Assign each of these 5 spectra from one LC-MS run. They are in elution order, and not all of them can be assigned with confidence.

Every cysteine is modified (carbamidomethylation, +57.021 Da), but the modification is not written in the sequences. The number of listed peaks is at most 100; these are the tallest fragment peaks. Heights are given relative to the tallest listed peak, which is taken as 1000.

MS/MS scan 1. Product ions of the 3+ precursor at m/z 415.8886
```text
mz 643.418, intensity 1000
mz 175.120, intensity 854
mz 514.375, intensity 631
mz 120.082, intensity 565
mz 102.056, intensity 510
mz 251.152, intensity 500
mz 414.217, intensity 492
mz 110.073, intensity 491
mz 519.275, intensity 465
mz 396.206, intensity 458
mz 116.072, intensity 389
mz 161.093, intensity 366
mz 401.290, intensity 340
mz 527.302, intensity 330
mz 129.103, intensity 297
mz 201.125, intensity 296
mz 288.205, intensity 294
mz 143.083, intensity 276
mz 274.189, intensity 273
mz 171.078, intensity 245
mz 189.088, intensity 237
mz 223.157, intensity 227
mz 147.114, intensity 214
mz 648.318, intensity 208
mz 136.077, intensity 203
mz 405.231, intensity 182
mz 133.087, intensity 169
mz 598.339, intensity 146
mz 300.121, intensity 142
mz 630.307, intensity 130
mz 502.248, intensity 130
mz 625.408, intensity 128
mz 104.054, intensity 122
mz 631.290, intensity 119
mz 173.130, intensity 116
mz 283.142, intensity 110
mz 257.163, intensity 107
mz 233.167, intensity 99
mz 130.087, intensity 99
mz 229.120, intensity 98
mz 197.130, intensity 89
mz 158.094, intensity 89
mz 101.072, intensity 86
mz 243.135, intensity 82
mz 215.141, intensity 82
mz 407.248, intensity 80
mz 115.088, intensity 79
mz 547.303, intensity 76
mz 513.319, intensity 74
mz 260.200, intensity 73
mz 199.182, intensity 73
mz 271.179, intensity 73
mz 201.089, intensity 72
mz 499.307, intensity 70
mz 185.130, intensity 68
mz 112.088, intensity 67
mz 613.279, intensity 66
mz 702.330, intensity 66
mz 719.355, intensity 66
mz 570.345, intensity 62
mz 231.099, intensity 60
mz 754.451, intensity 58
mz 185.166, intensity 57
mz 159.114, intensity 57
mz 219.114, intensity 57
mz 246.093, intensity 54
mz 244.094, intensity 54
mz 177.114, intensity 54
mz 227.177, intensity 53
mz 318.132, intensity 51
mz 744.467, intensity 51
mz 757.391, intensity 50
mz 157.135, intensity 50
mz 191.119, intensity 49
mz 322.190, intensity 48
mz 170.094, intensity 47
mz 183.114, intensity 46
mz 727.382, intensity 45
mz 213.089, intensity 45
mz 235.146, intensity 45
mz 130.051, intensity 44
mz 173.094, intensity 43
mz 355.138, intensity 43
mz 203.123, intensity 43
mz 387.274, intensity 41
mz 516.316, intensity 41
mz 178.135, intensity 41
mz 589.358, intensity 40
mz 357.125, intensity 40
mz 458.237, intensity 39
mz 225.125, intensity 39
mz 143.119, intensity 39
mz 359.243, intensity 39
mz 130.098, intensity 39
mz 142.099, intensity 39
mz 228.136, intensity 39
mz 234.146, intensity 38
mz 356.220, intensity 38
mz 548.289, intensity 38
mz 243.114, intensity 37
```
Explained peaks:
175.120,y1+ +R
274.189,y2+ +V
405.231,y3+ +M
519.275,y4+ +N
648.318,y5+ +E
719.355,y6+ +A
251.152,b2+ +HL
414.217,b3+ +Y
527.302,b4+ +L
598.339,b5+ +A
727.382,b6+ +E
158.094,y1-NH3+
257.163,y2-NH3+
502.248,y4-NH3+
630.307,y5-H2O+
631.290,y5-NH3+
702.330,y6-NH3+
396.206,b3-H2O+
223.157,a2+
499.307,a4+
570.345,a5+
102.056,Imm-E
104.054,Imm-M
110.073,Imm-H
112.088,Imm-R-NH3
136.077,Imm-Y
Candidate peptides:
#1 HLYLAENMVR (prob. 99%)
Bond coverage: 8 of 9

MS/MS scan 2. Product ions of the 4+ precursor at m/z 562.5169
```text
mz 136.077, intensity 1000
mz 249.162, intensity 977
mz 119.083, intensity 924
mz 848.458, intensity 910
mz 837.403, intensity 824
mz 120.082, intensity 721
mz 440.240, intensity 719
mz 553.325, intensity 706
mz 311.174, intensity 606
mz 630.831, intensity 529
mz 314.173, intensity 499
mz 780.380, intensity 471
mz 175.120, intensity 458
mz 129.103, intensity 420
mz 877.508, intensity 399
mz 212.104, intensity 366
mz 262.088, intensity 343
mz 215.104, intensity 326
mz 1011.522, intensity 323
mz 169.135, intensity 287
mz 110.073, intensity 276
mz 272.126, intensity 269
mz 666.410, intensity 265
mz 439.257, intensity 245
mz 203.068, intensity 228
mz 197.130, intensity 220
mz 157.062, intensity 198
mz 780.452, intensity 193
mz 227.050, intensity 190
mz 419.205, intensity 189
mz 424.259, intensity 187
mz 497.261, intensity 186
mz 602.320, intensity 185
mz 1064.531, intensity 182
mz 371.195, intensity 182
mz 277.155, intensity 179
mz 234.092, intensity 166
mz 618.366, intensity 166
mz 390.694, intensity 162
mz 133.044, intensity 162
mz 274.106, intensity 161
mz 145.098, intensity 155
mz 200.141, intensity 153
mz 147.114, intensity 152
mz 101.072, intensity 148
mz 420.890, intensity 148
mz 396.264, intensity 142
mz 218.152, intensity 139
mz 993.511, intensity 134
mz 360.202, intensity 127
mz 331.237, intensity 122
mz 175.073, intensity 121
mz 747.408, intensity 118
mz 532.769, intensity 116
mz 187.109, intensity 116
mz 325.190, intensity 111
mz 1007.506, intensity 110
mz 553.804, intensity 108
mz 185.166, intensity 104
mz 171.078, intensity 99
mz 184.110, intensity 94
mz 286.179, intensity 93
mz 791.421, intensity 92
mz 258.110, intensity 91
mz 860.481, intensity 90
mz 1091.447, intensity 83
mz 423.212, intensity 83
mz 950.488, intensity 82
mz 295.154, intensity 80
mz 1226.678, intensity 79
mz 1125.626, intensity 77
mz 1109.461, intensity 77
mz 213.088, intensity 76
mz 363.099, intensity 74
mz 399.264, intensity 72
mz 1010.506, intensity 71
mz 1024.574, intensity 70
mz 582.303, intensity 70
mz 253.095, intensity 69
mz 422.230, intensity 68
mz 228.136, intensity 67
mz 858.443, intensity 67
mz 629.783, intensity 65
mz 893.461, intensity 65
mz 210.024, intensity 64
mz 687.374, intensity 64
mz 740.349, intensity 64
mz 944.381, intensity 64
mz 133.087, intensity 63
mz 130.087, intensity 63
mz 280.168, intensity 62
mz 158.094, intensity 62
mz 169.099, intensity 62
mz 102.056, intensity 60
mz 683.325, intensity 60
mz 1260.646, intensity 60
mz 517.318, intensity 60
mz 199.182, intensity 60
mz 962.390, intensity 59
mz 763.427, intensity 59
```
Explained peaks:
175.120,y1+ +R
440.240,y3+ +QH
553.325,y4+ +L
666.410,y5+ +L
780.452,y6+ +N
877.508,y7+ +P
439.257,y7++
1024.574,y8+ +F
1125.626,y9+ +T
1226.678,y10+ +T
262.088,b2+ +TC
158.094,y1-NH3+
295.154,y2-NH3+
422.230,y3-H2O+
423.212,y3-NH3+
763.427,y6-NH3+
860.481,y7-NH3+
234.092,a2+
258.110,internal DAA
274.106,internal SDA
325.190,internal PNL
363.099,internal CSD
101.072,Imm-Q
110.073,Imm-H
120.082,Imm-F
133.044,Imm-C(cam)
136.077,Imm-Y
Candidate peptides:
#1 TCSDAAYN[+0.9840]HTTFPNLLQHR (prob. 98%)
Bond coverage: 10 of 18

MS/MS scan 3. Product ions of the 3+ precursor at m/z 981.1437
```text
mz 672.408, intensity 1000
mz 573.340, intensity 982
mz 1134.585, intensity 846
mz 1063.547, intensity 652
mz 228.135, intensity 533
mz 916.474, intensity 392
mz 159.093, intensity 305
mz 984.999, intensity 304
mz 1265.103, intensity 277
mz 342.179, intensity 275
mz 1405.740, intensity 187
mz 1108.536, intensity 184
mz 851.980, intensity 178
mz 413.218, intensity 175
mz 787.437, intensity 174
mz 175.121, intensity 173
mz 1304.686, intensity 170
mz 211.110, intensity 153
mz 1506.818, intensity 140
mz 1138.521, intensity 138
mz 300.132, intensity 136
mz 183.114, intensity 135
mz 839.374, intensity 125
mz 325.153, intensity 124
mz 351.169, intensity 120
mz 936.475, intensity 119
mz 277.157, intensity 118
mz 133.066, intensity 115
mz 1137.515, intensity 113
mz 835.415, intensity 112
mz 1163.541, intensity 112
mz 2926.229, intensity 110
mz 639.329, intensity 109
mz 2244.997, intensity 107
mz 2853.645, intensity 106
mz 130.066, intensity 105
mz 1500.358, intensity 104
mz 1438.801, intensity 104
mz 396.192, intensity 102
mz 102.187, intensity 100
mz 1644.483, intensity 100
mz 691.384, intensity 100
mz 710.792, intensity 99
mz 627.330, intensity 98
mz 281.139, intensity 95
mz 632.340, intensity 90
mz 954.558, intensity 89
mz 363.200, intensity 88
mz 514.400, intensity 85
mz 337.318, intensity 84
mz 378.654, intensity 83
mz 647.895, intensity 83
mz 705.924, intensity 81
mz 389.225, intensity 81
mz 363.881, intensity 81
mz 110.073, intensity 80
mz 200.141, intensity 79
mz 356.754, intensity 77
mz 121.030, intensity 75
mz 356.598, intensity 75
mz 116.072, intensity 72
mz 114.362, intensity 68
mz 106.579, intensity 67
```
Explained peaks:
175.121,y1+ +R
363.200,y3+ +TS
573.340,y5+ +PI
672.408,y6+ +V
787.437,y7+ +D
916.474,y8+ +E
1063.547,y9+ +F
1134.585,y10+ +A
1304.686,y12+ +GI
1405.740,y13+ +T
1265.103,y22++
228.135,b2+ +LN
342.179,b3+ +N
413.218,b4+ +A
1163.541,y21-NH3++
211.110,b2-NH3+
325.153,b3-NH3+
396.192,b4-NH3+
710.792,b12-NH3++
200.141,a2+
300.132,internal NNA
110.073,Imm-H
159.093,Imm-W
Candidate peptides:
#1 LNNAWQSCPHN[+0.9840]NVTGIAFEDVPITSR (prob. 45%)
#2 LNNAWQSCPHNN[+0.9840]VTGIAFEDVPITSR (prob. 35%)
#3 LNNAWQ[+0.9840]SCPHNNVTGIAFEDVPITSR (prob. 20%)

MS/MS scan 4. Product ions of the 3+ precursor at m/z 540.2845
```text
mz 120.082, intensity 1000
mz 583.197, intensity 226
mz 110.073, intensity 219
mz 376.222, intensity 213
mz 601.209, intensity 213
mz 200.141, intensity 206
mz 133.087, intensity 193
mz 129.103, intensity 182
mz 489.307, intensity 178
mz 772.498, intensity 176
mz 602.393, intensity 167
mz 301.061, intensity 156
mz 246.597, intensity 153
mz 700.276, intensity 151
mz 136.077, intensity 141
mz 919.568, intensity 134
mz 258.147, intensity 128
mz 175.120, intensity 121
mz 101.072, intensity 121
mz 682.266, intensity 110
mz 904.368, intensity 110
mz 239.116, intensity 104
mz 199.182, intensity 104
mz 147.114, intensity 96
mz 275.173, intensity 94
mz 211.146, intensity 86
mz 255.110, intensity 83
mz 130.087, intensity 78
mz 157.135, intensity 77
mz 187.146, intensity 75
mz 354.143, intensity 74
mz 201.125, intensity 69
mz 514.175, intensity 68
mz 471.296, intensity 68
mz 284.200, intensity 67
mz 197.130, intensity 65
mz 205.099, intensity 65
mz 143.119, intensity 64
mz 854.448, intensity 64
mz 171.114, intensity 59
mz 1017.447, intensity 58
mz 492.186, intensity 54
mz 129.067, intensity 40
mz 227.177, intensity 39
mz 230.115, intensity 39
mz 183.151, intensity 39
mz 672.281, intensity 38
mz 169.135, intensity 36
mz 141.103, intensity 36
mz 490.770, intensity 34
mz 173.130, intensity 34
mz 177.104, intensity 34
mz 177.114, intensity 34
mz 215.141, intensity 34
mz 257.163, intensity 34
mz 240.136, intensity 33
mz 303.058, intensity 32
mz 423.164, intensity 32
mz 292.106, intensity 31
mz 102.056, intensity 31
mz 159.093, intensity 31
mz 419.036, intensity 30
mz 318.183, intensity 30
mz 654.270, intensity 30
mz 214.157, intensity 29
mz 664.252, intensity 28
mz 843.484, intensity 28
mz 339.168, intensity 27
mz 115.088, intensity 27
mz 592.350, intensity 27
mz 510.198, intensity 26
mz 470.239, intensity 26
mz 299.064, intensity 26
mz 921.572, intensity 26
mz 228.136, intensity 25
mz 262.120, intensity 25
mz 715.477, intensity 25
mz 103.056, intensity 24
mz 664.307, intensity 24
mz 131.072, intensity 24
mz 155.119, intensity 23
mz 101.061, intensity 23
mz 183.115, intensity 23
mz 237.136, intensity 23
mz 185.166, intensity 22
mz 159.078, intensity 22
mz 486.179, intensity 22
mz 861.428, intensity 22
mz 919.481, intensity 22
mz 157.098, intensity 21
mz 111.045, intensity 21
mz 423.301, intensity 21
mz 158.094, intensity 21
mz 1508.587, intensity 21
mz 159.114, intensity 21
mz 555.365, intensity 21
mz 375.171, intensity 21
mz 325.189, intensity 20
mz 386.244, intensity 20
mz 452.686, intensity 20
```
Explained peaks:
147.114,y1+ +K
275.173,y2+ +Q
376.222,y3+ +T
489.307,y4+ +L
602.393,y5+ +L
715.477,y6+ +L
772.498,y7+ +G
919.568,y8+ +F
239.116,b2+ +HT
354.143,b3+ +N[+0.9840]
514.175,b4+ +C
601.209,b5+ +S
700.276,b6+ +V
904.368,b8+ +FG
452.686,b8++
1017.447,b9+ +L
129.103,y1-H2O+
130.087,y1-NH3+
257.163,y2-H2O+
258.147,y2-NH3+
471.296,y4-H2O+
583.197,b5-H2O+
292.106,b5-H2O++
682.266,b6-H2O+
486.179,a4+
672.281,a6+
143.119,internal GL-CO
171.114,internal GL
177.104,internal FG-CO
187.146,internal LT-CO
197.130,internal LT-H2O
199.182,internal LL-CO
205.099,internal FG
215.141,internal LT
227.177,internal LL
230.115,internal TQ
284.200,internal GLL
318.183,internal FGL
101.072,Imm-Q
110.073,Imm-H
120.082,Imm-F
Candidate peptides:
#1 HTN[+0.9840]CSVFGLLLTQK (prob. 99%)
Bond coverage: 12 of 13

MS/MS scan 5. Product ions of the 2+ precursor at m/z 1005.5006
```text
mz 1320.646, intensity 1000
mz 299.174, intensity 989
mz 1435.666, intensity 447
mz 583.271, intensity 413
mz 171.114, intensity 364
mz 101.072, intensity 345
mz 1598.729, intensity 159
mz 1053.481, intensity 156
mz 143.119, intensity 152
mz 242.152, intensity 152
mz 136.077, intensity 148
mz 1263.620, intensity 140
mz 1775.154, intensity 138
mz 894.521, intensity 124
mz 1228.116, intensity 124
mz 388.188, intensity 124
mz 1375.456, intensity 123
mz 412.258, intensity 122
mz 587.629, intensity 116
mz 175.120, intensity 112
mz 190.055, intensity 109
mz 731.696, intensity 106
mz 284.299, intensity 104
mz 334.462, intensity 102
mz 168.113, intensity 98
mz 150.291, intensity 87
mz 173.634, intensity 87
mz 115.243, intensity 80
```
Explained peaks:
175.120,y1+ +R
583.271,y4+ +CTF
1053.481,y8+
1263.620,y10+ +PI
1320.646,y11+ +G
1435.666,y12+ +D
1598.729,y13+ +Y
171.114,b2+ +GI
299.174,b3+ +Q
412.258,b4+ +L
143.119,a2+
242.152,internal IQ
101.072,Imm-Q
136.077,Imm-Y
Candidate peptides:
#1 GIQLYDGPINIQN[+0.9840]CTFR (prob. 90%)
#2 GIQLYDGPIN[+0.9840]IQNCTFR (prob. 5%)
Bond coverage: 9 of 16

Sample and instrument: Origin (species): Homo sapiens. The sample: material: cell-derived extracellular matrix. The digestion used trypsin. Precursors were fragmented using HCD.